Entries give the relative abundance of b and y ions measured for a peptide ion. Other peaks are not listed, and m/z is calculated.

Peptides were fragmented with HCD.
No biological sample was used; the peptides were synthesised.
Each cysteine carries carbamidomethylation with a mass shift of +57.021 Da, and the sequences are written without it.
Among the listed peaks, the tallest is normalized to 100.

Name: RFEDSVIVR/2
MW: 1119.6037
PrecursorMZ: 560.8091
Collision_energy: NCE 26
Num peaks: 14
175.119 41 y1
274.187 2 y2
387.271 2 y3
424.219 2 b7 2+
433.219 10 b3
548.246 89 b4
573.372 100 y5
635.278 2 b5
688.399 13 y6
734.347 21 b6
817.441 7 y7
847.431 25 b7
946.499 35 b8
964.510 22 y8

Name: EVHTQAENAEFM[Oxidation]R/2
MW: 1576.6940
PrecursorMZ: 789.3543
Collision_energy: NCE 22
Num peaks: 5
366.177 25 b3
675.299 100 y11 2+
724.833 25 y12 2+
983.425 25 y8
1212.531 25 y10

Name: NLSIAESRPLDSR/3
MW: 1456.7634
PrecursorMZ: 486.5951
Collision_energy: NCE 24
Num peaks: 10
228.134 12 b2
262.151 17 y2
315.166 2 b3
415.728 4 y7 2+
480.249 3 y8 2+
515.767 16 y9 2+
572.309 15 y10 2+
587.315 1 y5
615.826 100 y11 2+
672.367 3 y12 2+

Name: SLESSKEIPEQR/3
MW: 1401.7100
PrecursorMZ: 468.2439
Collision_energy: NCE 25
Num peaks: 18
175.119 1 y1
201.123 23 b2
265.140 27 y4 2+
303.178 8 y2
330.166 3 b3
381.187 2 b7 2+
432.220 5 y3
450.251 3 y7 2+
493.767 4 y8 2+
529.273 61 y4
537.283 25 y9 2+
601.804 100 y10 2+
632.325 2 b6
642.357 6 y5
658.346 3 y11 2+
761.368 19 b7
771.400 7 y6
874.452 6 b8

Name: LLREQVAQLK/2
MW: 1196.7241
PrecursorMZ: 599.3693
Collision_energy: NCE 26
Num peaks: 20
147.113 40 y1
227.175 4 b2
260.197 44 y2
383.277 4 b3
388.255 8 y3
405.745 8 b7 2+
459.293 15 y4
469.775 29 b8 2+
486.285 3 y8 2+
512.319 9 b4
526.317 13 b9 2+
542.827 3 y9 2+
558.361 3 y5
640.378 12 b5
739.446 24 b6
810.483 43 b7
815.462 5 y7
938.542 100 b8
971.563 4 y8
1051.626 64 b9

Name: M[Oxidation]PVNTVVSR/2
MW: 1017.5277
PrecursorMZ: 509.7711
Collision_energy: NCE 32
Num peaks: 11
175.119 22 y1
245.095 13 b2
262.151 23 y2
344.164 19 b3
361.219 29 y3
436.253 25 y8 2+
460.288 22 y4
561.336 30 y5
675.378 100 y6
774.447 45 y7
871.500 33 y8

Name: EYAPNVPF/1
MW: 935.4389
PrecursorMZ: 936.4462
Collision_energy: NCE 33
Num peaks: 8
263.139 100 y2
293.113 16 b2
362.207 23 y3
364.150 15 b3
573.303 24 y5
575.246 16 b5
644.340 5 y6
674.314 34 b6

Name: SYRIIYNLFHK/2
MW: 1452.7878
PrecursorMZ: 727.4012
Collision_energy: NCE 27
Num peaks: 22
147.113 16 y1
251.103 4 b2
284.172 68 y2
407.204 8 b3
431.240 16 y3
455.743 4 b7 2+
512.285 7 b8 2+
520.288 2 b4
544.324 3 y4
585.819 3 b9 2+
602.353 2 y9 2+
633.372 8 b5
654.348 63 b10 2+
658.367 6 y5
796.435 7 b6
821.430 8 y6
910.478 14 b7
934.515 5 y7
1023.562 33 b8
1047.599 6 y8
1170.631 100 b9
1307.690 12 b10

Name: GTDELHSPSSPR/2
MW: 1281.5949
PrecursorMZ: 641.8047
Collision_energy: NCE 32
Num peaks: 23
159.076 3 b2
175.119 3 y1
272.172 8 y2
274.103 8 b3
359.204 3 y3
384.193 27 y7 2+
403.146 18 b4
440.735 7 y8 2+
446.236 3 y4
505.257 6 y9 2+
516.230 6 b5
543.289 72 y5
562.770 10 y10 2+
613.294 6 y11 2+
630.321 100 y6
653.289 23 b6
740.321 17 b7
767.379 75 y7
880.464 14 y8
924.406 1 b9
1009.506 4 y9
1011.438 2 b10
1124.533 4 y10

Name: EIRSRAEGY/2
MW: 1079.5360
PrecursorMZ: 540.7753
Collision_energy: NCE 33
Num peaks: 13
182.081 24 y1
239.103 24 y2
243.134 2 b2
321.688 9 b5 2+
357.206 5 b6 2+
399.235 2 b3
419.712 3 y7 2+
421.728 19 b7 2+
450.238 20 b8 2+
476.254 100 y8 2+
595.283 2 y5
682.315 14 y6
838.417 2 y7